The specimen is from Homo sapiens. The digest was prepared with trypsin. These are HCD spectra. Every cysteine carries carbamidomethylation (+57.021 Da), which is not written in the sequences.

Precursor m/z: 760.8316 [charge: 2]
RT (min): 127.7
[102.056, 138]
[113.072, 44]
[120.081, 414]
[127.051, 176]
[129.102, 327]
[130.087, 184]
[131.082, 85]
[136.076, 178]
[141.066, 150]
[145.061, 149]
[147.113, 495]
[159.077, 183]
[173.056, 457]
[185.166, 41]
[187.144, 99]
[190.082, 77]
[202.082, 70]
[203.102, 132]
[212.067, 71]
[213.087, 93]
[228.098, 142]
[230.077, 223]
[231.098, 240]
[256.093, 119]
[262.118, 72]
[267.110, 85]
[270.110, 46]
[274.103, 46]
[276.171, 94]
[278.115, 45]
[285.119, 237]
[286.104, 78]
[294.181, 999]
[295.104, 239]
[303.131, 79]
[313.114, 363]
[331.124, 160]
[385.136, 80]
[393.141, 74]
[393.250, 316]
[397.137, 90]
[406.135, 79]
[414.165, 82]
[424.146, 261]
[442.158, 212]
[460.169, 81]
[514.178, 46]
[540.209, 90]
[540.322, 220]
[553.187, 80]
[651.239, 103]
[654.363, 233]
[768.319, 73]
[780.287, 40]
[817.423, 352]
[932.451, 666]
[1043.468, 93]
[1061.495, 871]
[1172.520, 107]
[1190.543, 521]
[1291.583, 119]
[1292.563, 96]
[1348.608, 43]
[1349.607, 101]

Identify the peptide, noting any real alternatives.
GN[Deamidated]GTEEDYNFVFK - very strong

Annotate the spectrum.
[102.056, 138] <imm E>
[113.072, 44] <?>
[120.081, 414] <imm F>
[127.051, 176] <?>
[129.102, 327] <y1-H2O>
[130.087, 184] <y1-NH3>
[131.082, 85] <int. GT-CO>
[136.076, 178] <imm Y>
[141.066, 150] <int. GT-H2O>
[145.061, 149] <a2>
[147.113, 495] <y1>
[159.077, 183] <int. GT>
[173.056, 457] <b2>
[185.166, 41] <?>
[187.144, 99] <?>
[190.082, 77] <?>
[202.082, 70] <a3>
[203.102, 132] <int. TE-CO>
[212.067, 71] <b3-H2O>
[213.087, 93] <int. TE-H2O>
[228.098, 142] <?>
[230.077, 223] <b3>
[231.098, 240] <int. TE>
[256.093, 119] <int. N[Deamidated]GT-H2O>
[262.118, 72] <int. NF>
[267.110, 85] <?>
[270.110, 46] <?>
[274.103, 46] <int. N[Deamidated]GT>
[276.171, 94] <y2-H2O>
[278.115, 45] <int. YN>
[285.119, 237] <?>
[286.104, 78] <?>
[294.181, 999] <y2>
[295.104, 239] <?>
[303.131, 79] <a4>
[313.114, 363] <b4-H2O>
[331.124, 160] <b4>
[385.136, 80] <?>
[393.141, 74] <int. DYN>
[393.250, 316] <y3>
[397.137, 90] <?>
[406.135, 79] <?>
[414.165, 82] <?>
[424.146, 261] <?>
[442.158, 212] <b5-H2O>
[460.169, 81] <b5>
[514.178, 46] <?>
[540.209, 90] <int. DYNF>
[540.322, 220] <y4>
[553.187, 80] <?>
[651.239, 103] <?>
[654.363, 233] <y5>
[768.319, 73] <?>
[780.287, 40] <?>
[817.423, 352] <y6>
[932.451, 666] <y7>
[1043.468, 93] <?>
[1061.495, 871] <y8>
[1172.520, 107] <y9-H2O>
[1190.543, 521] <y9>
[1291.583, 119] <y10>
[1292.563, 96] <?>
[1348.608, 43] <y11>
[1349.607, 101] <?>

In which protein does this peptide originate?
Ras-related protein Rab-25 (RAB25, P57735), residues 2 to 14.

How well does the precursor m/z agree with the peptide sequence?
Compared with the calculated m/z (760.8306), the error amounts to +1.3 ppm.